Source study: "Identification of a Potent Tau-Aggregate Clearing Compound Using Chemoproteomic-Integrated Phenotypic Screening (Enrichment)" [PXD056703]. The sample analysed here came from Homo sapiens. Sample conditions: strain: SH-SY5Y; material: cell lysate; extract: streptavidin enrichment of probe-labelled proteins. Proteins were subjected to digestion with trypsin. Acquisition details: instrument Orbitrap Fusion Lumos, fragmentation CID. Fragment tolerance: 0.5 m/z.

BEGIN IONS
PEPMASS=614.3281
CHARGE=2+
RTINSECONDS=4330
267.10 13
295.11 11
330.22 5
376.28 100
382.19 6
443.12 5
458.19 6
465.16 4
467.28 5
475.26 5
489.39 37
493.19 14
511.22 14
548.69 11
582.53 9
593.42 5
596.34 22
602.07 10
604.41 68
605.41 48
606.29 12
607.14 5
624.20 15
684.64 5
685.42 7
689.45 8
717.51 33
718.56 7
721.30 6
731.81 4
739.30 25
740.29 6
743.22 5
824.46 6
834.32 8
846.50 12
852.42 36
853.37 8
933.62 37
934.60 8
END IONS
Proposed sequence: MYSEIDIK(+229.16)
Estimated confidence: firm
Chemical formula: C52[13C]4H91N10[15N]O17S
Mass error: -0.3 ppm
Backbone bonds with an ion: 7 of 7
Residues the ladder does not order: none
Assignments:
m/z 267.10: a2
m/z 295.11: b2
m/z 376.28: y1
m/z 382.19: b3
m/z 467.28: y6^2
m/z 489.39: y2
m/z 493.19: b4-H2O
m/z 511.22: b4
m/z 548.69: y7^2
m/z 596.34: a5
m/z 604.41: y3
m/z 624.20: b5
m/z 717.51: y4
m/z 718.56: y4+i
m/z 721.30: b6-H2O
m/z 739.30: b6
m/z 740.29: b6+i
m/z 824.46: a7
m/z 834.32: b7-H2O
m/z 846.50: y5
m/z 852.42: b7
m/z 853.37: b7+i
m/z 933.62: y6
m/z 934.60: y6+i